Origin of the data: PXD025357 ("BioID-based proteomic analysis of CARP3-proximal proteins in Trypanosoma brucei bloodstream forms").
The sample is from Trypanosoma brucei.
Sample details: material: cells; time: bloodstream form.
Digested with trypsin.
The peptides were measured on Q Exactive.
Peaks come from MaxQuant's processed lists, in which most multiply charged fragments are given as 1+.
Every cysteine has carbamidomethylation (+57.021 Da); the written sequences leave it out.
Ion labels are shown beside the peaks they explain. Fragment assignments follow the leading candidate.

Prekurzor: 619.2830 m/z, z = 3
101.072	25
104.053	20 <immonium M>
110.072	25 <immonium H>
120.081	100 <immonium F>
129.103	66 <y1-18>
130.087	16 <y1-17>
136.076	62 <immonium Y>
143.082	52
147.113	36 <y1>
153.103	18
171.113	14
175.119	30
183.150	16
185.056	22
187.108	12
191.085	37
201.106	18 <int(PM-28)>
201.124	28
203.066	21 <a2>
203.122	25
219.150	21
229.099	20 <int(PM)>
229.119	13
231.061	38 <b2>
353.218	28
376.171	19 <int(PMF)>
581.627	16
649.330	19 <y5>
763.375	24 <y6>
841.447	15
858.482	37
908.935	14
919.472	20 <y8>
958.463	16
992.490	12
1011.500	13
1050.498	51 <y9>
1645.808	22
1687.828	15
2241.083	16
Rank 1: DDTPMFVMGVNHTTYK
P(correct): 90%
Other possibilities: none in contention
Mods: none | Chemical formula: C81H122N20O26S2 | Theoretical neutral mass: 1854.8281 Da | Precursor error: -0.5 ppm | Share of listed intensity explained: 52% | Bonds covered: 6 of 15 | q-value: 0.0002 | Protein's organism: Trypanosoma brucei | Residues whose order the peaks leave open: T3-V7, G9-V10, H12-Y15